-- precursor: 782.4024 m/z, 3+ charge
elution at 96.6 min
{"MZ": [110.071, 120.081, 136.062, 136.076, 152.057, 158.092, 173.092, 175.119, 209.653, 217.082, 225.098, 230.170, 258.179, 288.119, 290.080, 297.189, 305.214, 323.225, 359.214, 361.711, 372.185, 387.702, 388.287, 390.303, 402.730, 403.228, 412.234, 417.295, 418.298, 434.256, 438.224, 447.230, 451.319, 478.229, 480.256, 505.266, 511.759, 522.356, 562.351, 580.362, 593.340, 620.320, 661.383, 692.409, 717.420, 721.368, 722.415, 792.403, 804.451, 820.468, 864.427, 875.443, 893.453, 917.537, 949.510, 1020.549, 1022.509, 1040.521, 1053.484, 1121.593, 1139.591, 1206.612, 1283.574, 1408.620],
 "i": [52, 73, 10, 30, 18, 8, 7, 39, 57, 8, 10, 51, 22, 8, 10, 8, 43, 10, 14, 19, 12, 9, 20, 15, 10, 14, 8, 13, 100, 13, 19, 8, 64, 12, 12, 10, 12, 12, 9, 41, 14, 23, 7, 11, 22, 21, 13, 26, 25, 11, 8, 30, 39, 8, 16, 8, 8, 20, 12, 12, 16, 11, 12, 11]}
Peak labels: 110.071: immonium H, 120.081: immonium F, 173.092: TA internal, 225.098: SH internal, 288.119: GET internal, 290.080: C(cam)E internal, 305.214: intact tag, 359.214: y3²⁺, 402.730: y4²⁺, 434.256: b1, 451.319: y1, 562.351: y2-H2O, 580.362: y2, 620.320: b3, 717.420: y3, 721.368: b4, 792.403: b5, 804.451: y4, 875.443: b6-H2O, 893.453: b6, 917.537: y5, 1022.509: b7-H2O, 1040.521: b7, 1139.591: b8, 1206.612: y7
Shortlist:
1) (tmtpro)-EGETATFVC(cam)ELSHEK(tmtpro) 0.99
PTMs: a TMTpro tag on the N-terminus, carbamidomethylation on C9 and a TMTpro tag on K15 | Chemical formula: C89[13C]14H163N21[15N]4O34S | Theoretical neutral mass: 2344.1866 Da | Backbone bonds with an ion: 12 of 14 | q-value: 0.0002 | Protein match: Titin (TTN, Q8WZ42) | Residues: 12514-12528 | Species: Homo sapiens | Neutral mass: 2344.185 Da | Order taken from the database: G2-E3, C9-E10

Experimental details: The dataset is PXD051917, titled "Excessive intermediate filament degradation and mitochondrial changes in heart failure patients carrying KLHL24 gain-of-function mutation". The sample was obtained from Homo sapiens. The study asks how a gain-of-function mutation in the ubiquitin ligase adaptor KLHL24 causes heart failure. It compares patient-derived induced pluripotent stem cell cardiomyocytes carrying the mutation with gene-repaired isogenic controls by TMT proteomics, and patient left ventricle tissue with control tissue by label-free proteomics. The protein sample was treated with trypsin for digestion. Spectra were recorded on Orbitrap Exploris 480 using HCD fragmentation.